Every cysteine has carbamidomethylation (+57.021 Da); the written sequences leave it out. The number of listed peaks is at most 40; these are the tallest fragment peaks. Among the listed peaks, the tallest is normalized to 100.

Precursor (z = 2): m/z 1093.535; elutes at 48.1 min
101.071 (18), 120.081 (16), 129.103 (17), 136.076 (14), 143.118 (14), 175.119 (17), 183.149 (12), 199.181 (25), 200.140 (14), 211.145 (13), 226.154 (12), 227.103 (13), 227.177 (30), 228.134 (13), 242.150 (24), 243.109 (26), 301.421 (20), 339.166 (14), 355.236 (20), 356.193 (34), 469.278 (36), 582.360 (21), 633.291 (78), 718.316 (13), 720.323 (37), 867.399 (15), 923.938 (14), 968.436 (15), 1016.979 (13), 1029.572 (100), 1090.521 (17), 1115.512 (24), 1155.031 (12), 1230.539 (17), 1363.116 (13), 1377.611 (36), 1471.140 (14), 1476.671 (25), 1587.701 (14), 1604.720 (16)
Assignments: 101.071 is Imm-Q; 120.081 is Imm-F; 129.103 is y(1)-H2O; 199.181 is a(2); 200.140 is internal-NI-CO; 227.103 is internal-PE; 227.177 is b(2); 228.134 is internal-NI; 242.150 is internal-LQ; 243.109 is internal-QN; 355.236 is b(3); 356.193 is internal-LQN; 469.278 is b(4); 582.360 is b(5); 633.291 is y(5); 720.323 is y(6); 867.399 is y(7); 968.436 is y(8); 1115.512 is y(9); 1230.539 is y(10); 1377.611 is y(11); 1476.671 is y(12); 1587.701 is y(13)-NH3; 1604.720 is y(13)
Interpretation: ILQNIQVFDFTFSPEEMK (good, 90%)
PTMs: none
Formula: C101H152N22O30S
Calculated monoisotopic mass: 2185.0765 Da
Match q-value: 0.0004

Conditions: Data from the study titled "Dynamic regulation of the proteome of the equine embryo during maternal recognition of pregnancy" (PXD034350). The sample originates from Equus caballus. Sample details: material: embryo (conceptus). Proteins were cut into peptides with trypsin. Data were collected with HCD fragmentation on Q Exactive HF.